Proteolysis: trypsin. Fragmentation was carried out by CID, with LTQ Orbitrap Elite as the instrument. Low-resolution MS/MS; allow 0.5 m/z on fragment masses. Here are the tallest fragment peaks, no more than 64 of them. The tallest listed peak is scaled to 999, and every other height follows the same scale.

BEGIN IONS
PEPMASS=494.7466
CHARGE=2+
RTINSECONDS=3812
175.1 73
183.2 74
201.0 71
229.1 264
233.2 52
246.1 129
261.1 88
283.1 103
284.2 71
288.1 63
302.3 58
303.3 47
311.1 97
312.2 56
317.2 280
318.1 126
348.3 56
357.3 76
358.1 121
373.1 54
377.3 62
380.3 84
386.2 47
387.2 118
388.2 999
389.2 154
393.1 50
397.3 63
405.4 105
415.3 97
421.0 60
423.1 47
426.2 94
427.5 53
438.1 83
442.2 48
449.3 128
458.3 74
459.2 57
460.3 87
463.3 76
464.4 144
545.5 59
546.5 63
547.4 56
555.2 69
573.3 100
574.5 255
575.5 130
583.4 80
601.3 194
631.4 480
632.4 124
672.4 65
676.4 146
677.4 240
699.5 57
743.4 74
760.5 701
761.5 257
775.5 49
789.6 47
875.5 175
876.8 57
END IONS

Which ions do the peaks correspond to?
y1 +R at 175.1, y2 +A at 246.1, y3 +A at 317.2, y4 +A at 388.2, y5 +W at 574.5, y6 +G at 631.4, y7 +E at 760.5, y8 +D at 875.5, b2 +ID at 229.1, b3 +E at 358.1, b4 +G at 415.3, b5 +W at 601.3, b6 +A at 672.4, b4-H2O at 397.3, b5-H2O at 583.4, y4 isotope at 389.2, y5 isotope at 575.5, y6 isotope at 632.4, y7 isotope at 761.5

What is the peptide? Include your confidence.
1. IDEGWAAAR 0.99